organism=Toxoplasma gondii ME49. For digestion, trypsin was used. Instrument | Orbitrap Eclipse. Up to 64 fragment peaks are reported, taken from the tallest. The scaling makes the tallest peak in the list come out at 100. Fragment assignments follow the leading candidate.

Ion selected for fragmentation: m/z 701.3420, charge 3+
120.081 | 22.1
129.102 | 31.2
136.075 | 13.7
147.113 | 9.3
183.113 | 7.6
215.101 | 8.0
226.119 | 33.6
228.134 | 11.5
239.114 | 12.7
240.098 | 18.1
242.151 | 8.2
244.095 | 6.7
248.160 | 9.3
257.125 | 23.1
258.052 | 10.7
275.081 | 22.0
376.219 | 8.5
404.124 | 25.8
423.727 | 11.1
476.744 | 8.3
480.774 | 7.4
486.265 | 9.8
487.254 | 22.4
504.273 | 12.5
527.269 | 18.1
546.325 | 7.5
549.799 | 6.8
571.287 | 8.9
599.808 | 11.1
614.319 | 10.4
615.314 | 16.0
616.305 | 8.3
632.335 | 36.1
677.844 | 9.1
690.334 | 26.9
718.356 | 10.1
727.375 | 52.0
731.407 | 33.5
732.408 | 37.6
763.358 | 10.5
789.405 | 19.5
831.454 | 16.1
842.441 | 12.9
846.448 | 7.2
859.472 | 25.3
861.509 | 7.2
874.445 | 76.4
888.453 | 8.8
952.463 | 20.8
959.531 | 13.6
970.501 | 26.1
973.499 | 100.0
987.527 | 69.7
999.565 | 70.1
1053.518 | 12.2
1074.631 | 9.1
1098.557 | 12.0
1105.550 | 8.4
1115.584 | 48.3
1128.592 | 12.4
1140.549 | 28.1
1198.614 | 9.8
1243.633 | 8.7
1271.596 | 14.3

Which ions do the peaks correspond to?
527.269 -> y4+, 690.334 -> y5+ +Y, 789.405 -> y6+ +V, 952.463 -> y7+ +Y, 476.744 -> y7++, 1053.518 -> y8+ +T, 1140.549 -> y9+ +S, 1271.596 -> y10+ +M, 571.287 -> b7+, 718.356 -> b8+ +F, 183.113 -> b2-NH3+, 120.081 -> b3-H2O++, 136.075 -> Y immonium

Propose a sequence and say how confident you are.
* AKGDAGAFLMSTYVYHNTR (prob. 99%)
Apparently also in the isolation window: VQDRLDFLQQQVQQQTK/3 at m/z 701.37, with 147.113 -> y1+, 228.134 -> b2+, 248.160 -> y2+, 376.219 -> y3+, 727.375 -> b6+, 731.407 -> y6+, 859.472 -> y7+, 874.445 -> b7+, 987.527 -> b8+, 1115.584 -> b9+